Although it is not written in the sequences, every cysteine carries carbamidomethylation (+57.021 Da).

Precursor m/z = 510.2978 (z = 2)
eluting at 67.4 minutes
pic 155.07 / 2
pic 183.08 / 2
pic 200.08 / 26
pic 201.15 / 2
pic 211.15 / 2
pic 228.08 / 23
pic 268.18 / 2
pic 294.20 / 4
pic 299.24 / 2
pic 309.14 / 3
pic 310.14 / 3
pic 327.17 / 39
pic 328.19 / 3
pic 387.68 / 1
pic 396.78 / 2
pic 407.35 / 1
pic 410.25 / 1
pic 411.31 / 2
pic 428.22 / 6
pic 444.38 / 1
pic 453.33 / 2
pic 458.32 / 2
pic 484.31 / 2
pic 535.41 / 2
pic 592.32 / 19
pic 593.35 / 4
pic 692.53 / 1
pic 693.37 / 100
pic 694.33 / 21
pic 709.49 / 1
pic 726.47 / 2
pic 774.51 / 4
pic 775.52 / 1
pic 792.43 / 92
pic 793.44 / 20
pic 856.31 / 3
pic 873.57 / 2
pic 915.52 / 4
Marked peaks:
ion	m/z
a2	200.08
b2-NH3	211.15
b2	228.08
y4^2	268.18
y2	294.20
b3-H2O	309.14
b3	327.17
b4-H2O	410.25
b4	428.22
y8^2	453.33
y5	592.32
y5 iso1	593.35
y6	693.37
y6 iso1	694.33
b7	726.47
y7-H2O	774.51
y7-H2O iso1	775.52
y7	792.43
y7 iso1	793.44
b8-NH3	856.31
b8	873.57
Match: NLVTGQIFK (confidence 99%)
PTMs: none | Molecular formula: C47H78N12O13 | Matched intensity: 92% | Bonds covered: 7 of 8 | Species: Mesomycoplasma hyopneumoniae | Measured neutral mass: 1018.581 Da | Stretches of unproven order: Q6-I7

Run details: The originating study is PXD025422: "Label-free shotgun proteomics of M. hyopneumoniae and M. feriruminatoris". Species in the dataset: Mesomycoplasma hyopneumoniae 232 and Mycoplasma feriruminatoris. Conditions of this sample: strain: 232; material: cells; medium: Hayflick medium without glucose with 0.5% sodium pyruvate; time: 48 h growth. Protease used: trypsin. Instrument used: LTQ Orbitrap Velos. Fragmentation used: CID. Fragment masses are of low resolution, good to about 0.5 m/z.